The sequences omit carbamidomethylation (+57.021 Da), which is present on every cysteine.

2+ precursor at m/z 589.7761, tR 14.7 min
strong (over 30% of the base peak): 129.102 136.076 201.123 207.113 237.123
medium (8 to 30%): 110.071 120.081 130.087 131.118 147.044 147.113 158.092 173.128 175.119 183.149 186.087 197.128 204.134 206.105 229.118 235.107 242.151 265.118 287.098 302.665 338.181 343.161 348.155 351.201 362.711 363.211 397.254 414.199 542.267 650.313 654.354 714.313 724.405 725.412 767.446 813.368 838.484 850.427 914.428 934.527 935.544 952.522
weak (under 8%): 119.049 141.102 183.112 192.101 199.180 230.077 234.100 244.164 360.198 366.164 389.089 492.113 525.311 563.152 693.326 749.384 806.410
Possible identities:
#1 TYTVGDFM(ox)TK - 0.99
Modifications: oxidation on M8 | Chemical formula: C52H79N11O18S | Precursor mass error: +4.3 ppm | Explained intensity: 39% | Bond coverage: 5 of 9 | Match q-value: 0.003 | Source protein: CBS domain-containing protein (LOC100829015, I1I2S1) | Observed mass: 1177.538 Da
Assigned peaks: 120.081 imm. F | 129.102 y1-18 | 130.087 y1-17 | 136.076 imm. Y | 147.113 y1 | 237.123 a2 | 265.118 b2 | 348.155 b3-18 | 366.164 b3 | 542.267 y4 | 650.313 y6-64 | 714.313 y6 | 749.384 y7-64 | 850.427 y8-64 | 914.428 y8

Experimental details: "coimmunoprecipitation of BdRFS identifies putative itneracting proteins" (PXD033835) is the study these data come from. Sample origin: Brachypodium distachyon. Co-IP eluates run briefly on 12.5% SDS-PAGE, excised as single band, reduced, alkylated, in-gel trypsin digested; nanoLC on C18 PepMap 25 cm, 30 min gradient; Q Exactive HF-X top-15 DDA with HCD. Conditions of this sample: material: leaf; health: healthy; extract: co-immunoprecipitation eluate, in-gel trypsin digest. Proteins were proteolysed with trypsin. Precursors were fragmented using HCD.